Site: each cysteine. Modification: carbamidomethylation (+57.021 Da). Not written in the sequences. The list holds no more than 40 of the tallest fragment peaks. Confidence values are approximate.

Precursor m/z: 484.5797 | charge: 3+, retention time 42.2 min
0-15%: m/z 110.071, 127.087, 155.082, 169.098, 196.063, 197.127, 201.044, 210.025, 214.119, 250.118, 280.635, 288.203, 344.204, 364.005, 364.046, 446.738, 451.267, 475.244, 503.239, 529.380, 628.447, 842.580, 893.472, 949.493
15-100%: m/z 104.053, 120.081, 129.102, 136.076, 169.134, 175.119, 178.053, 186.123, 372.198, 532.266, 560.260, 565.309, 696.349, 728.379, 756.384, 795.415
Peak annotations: {"imm M": 104.053, "int. GP-CO": 127.087, "imm Y": 136.076, "int. GP": 155.082, "int. PV-CO": 169.134, "y1": 175.119, "int. PV": 197.127, "b6^2": 280.635, "y2": 288.203, "a4": 344.204, "b4": 372.198, "y7^2": 446.738, "y3": 451.267, "a5": 475.244, "b5": 503.239, "a6": 532.266, "b6": 560.260, "y4": 565.309, "y5": 696.349, "b8": 756.384, "y6": 795.415, "y8": 949.493}
Assignment: RGSAMGPVMNYLR
Confidence: very strong
Mods: none; Molecular formula: C61H102N20O17S2; Precursor error: -0.0 ppm; Matched intensity: 70%; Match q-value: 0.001; Source protein: Coilin (COIL, Q8RWK8); Protein positions: 591-603; Protein's organism: Arabidopsis thaliana; Specificity: one end was not made by the enzyme

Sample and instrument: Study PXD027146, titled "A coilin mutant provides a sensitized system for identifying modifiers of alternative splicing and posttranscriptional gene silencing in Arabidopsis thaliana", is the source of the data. The sample comes from Arabidopsis thaliana. The sample: strain: Col-0; material: seedlings; time: 2 weeks old. Proteins were cut into peptides with trypsin. These are HCD spectra acquired on Q Exactive.